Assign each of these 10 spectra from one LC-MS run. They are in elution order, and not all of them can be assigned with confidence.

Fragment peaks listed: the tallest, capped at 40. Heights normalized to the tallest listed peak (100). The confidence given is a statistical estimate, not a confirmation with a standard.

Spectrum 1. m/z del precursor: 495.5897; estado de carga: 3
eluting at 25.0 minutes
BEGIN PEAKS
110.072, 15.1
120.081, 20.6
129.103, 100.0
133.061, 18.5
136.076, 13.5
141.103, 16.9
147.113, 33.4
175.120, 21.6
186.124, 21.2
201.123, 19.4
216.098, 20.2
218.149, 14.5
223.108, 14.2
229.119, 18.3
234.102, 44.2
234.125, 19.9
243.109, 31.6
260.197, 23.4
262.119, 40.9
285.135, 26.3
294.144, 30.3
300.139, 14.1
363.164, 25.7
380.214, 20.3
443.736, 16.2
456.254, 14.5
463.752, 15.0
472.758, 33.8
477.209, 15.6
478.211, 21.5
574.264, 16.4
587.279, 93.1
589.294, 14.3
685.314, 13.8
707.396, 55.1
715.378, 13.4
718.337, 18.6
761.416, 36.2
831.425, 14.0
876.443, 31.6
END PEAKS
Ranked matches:
- MK[+57.0215]QEPVKPEEGR - very weak
Neutral mass: 1483.747 Da
Labelled peaks: 175.12 y1; 587.28 y5; 294.14 y5++; 715.38 y6; 456.25 y8++; 574.26 b4; 285.14 y5-H2O++; 300.14 b2-NH3

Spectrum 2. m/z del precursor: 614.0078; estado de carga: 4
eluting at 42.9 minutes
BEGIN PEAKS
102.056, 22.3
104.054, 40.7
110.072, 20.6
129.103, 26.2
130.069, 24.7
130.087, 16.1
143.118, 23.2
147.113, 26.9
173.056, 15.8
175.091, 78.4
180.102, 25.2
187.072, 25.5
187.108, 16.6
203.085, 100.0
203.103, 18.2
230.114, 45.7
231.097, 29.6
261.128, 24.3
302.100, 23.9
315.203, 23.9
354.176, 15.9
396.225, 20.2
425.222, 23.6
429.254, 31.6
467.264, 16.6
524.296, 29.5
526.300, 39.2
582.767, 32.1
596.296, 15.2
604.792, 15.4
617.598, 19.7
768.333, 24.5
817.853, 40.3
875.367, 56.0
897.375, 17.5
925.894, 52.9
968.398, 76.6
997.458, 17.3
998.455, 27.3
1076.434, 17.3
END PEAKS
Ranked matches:
- MAVDGETN[+0.9840]GSC[+57.0215]EHGEAGSHPNPAK - strong
Cleavages seen: 8 of 23 | Neutral mass: 2452.002 Da
Labelled peaks: 147.11 y1; 315.20 y3; 526.30 y5; 817.85 y16++; 875.37 y17++; 925.89 y18++; 617.60 y18+++; 1076.43 y21++; 203.09 b2; 129.10 y1-H2O; 130.09 y1-NH3; 175.09 a2; 173.06 int DG; 187.07 int GE; 203.10 int ET-CO; 231.10 int ET; 302.10 int DGE; 102.06 imm. E; 104.05 imm. M; 110.07 imm. H

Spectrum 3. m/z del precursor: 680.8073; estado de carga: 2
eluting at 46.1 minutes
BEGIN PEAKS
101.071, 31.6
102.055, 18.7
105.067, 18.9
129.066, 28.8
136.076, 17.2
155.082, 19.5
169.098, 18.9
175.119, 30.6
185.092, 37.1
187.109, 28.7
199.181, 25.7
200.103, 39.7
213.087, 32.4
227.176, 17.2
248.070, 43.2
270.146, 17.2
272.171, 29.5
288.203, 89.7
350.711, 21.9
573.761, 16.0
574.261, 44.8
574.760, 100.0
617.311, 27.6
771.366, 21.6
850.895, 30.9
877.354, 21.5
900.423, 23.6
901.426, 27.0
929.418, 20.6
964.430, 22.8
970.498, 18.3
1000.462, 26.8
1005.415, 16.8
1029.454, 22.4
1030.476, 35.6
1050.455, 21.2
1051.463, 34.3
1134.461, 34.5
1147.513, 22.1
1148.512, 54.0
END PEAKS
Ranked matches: no reliable match
Neutral mass: 1359.600 Da

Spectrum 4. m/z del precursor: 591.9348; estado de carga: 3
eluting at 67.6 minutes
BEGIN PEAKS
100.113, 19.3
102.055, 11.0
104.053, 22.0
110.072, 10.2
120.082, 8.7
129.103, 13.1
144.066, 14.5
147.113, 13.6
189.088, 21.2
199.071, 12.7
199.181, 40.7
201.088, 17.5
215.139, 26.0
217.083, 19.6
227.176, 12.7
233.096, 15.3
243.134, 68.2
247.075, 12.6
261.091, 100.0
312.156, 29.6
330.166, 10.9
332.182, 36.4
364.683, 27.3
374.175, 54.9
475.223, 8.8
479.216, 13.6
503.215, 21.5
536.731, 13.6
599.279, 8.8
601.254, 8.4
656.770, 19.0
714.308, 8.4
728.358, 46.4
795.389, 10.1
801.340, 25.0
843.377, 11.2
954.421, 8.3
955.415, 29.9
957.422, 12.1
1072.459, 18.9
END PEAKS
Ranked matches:
- DTLLEEN[+0.9840]GVSDHEGEK via the M+1 peak - strong
Cleavages seen: 9 of 15 | Neutral mass: 1772.783 Da (M+1 peak)
Labelled peaks: 147.11 y1; 599.28 y5; 714.31 y6; 801.34 y7; 957.42 y9; 479.22 y9++; 1072.46 y10; 536.73 y10++; 601.25 y11++; 217.08 b2; 330.17 b3; 129.10 y1-H2O; 656.77 y12-H2O++; 199.07 b2-H2O; 312.16 b3-H2O; 955.42 b9-NH3; 189.09 a2; 102.06 imm. E; 110.07 imm. H

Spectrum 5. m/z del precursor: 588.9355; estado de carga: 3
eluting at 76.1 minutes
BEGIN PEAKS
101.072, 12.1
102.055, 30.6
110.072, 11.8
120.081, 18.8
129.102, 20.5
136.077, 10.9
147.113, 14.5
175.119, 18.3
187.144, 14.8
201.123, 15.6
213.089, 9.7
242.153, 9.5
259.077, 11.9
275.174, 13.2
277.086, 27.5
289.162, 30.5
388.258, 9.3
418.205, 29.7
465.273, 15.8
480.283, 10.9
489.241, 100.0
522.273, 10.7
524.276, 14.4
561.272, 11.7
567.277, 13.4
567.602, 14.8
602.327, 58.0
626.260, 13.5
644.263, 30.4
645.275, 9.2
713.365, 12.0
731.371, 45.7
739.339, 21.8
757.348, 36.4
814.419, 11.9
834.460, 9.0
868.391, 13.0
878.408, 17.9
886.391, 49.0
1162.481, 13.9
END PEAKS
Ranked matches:
- ENRDELEM[+15.9949]ELAENR via the M+1 peak - very strong
Cleavages seen: 9 of 13 | Neutral mass: 1763.785 Da (M+1 peak)
Labelled peaks: 175.12 y1; 289.16 y2; 418.21 y3; 489.24 y4; 602.33 y5; 731.37 y6; 878.41 y7; 644.26 b5; 757.35 b6; 886.39 b7; 1162.48 b9; 713.37 y6-H2O; 626.26 b5-H2O; 739.34 b6-H2O; 868.39 b7-H2O; 102.06 a1; 259.08 int EM[+15.9949]-H2O; 277.09 int EM[+15.9949]

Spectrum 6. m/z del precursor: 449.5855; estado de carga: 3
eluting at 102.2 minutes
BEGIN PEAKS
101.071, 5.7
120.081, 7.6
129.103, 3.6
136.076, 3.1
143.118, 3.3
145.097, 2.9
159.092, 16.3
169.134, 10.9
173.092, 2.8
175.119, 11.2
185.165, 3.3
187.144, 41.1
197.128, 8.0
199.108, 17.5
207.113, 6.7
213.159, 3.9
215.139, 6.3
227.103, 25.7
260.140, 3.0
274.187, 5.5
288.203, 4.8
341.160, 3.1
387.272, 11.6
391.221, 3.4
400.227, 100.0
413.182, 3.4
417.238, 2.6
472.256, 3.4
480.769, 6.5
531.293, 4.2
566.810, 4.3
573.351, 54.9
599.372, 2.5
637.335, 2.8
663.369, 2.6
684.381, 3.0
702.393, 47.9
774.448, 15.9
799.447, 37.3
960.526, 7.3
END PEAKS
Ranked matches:
- TLATWATK[+57.0215]ELR - moderate
Neutral mass: 1345.735 Da
Labelled peaks: 175.12 y1; 288.20 y2; 774.45 y6; 960.53 y7; 480.77 y7++; 531.29 y8++; 566.81 y9++; 215.14 b2; 472.26 y7-NH3++; 197.13 b2-H2O; 187.14 a2; 159.09 imm. W

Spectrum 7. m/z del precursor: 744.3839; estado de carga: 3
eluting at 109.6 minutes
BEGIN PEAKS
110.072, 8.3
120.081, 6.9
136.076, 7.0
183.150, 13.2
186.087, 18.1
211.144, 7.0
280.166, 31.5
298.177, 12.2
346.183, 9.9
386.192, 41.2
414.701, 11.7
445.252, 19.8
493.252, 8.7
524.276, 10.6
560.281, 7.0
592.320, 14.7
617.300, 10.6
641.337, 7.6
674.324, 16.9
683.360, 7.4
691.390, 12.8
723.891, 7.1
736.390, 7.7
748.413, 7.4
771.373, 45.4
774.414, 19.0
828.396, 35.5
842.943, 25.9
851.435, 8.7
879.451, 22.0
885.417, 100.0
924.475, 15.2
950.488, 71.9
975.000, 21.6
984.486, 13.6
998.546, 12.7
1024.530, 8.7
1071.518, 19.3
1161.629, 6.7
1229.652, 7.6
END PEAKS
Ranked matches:
- VAQH[+57.0215]VVGMAPLSVGGPGGDVGGGR - weak
- [+57.0215]-VAQHVVGMAPLSVGGPGGDVGGGR - very weak
Neutral mass: 2230.130 Da
Labelled peaks (top candidate): 346.18 y4; 445.25 y5; 560.28 y6; 617.30 y7; 674.32 y8; 771.37 y9; 386.19 y9++; 828.40 y10; 414.70 y10++; 885.42 y11; 984.49 y12; 1071.52 y13; 641.34 y15++; 493.25 b4; 592.32 b5; 691.39 b6; 748.41 b7; 879.45 b8; 950.49 b9; 524.28 b10++; 1229.65 b12-H2O; 183.15 int PL-CO; 211.14 int PL; 280.17 int PLS-H2O; 298.18 int PLS; 110.07 imm. H

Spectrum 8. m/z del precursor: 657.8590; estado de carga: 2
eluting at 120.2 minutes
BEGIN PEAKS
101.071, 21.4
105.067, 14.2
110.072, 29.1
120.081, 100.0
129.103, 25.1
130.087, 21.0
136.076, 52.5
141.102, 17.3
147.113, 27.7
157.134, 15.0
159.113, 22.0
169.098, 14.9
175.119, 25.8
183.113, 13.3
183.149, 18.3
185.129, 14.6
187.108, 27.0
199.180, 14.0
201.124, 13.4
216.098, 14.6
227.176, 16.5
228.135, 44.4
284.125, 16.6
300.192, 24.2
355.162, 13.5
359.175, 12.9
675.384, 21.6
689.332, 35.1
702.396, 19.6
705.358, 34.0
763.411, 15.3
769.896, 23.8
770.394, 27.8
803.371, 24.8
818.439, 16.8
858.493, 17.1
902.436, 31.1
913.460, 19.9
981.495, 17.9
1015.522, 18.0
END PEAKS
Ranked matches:
- SVLLVNPC[+57.0215]LGDK - very strong
Cleavages seen: 6 of 11 | Neutral mass: 1313.703 Da | Specificity: one end was not made by the enzyme
Labelled peaks: 147.11 y1; 689.33 y6; 803.37 y7; 902.44 y8; 1015.52 y9; 187.11 b2; 300.19 b3; 129.10 y1-H2O; 130.09 y1-NH3; 169.10 b2-H2O; 159.11 a2

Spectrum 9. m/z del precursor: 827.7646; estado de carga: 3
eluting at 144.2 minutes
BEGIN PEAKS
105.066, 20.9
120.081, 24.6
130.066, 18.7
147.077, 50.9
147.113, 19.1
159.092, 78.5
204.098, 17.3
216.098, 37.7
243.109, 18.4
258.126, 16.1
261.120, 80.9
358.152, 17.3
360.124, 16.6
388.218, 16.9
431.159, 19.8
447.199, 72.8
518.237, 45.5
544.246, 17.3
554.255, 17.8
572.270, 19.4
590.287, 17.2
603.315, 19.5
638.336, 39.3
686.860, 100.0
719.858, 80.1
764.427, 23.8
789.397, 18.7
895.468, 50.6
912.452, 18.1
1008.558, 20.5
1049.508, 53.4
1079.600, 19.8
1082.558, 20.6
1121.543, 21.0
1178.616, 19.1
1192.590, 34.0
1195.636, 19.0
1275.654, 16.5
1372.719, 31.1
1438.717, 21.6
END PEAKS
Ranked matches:
- QQQQTQAVPVPPPGLESFSSQVK via the M+1 peak - weak
Neutral mass: 2480.272 Da (M+1 peak)
Labelled peaks: 147.11 y1; 1178.62 y11; 1275.65 y12; 638.34 y12++; 1372.72 y13; 686.86 y13++; 912.45 b8; 1438.72 b14-H2O; 120.08 imm. F

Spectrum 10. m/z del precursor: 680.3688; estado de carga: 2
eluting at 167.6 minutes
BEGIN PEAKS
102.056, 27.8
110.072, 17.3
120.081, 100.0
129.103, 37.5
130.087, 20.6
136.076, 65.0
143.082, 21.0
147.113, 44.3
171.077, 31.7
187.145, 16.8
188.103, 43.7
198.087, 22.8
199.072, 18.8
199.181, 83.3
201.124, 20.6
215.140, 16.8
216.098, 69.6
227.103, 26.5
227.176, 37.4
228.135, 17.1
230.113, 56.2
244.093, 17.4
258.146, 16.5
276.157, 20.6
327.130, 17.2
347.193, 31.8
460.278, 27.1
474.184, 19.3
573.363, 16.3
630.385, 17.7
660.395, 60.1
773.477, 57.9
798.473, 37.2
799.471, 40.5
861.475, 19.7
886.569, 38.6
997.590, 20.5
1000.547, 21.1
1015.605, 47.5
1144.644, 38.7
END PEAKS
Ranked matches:
- NTEELLSLLAQ[+0.9840]K - very strong
Cleavages seen: 10 of 11 | Neutral mass: 1358.723 Da
Labelled peaks: 147.11 y1; 276.16 y2; 347.19 y3; 460.28 y4; 573.36 y5; 660.40 y6; 773.48 y7; 886.57 y8; 1015.61 y9; 1144.64 y10; 216.10 b2; 474.18 b4; 129.10 y1-H2O; 130.09 y1-NH3; 258.15 y2-H2O; 997.59 y9-H2O; 198.09 b2-H2O; 199.07 b2-NH3; 327.13 b3-H2O; 188.10 a2; 199.18 int LL-CO; 201.12 int LS; 227.18 int LL; 102.06 imm. E

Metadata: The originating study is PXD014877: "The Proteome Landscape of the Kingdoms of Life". Experimental condition: organism: Gallus gallus; fraction: high-pH fraction 7. Protein cleavage by trypsin. Spectra from Q Exactive, fragmentation method HCD.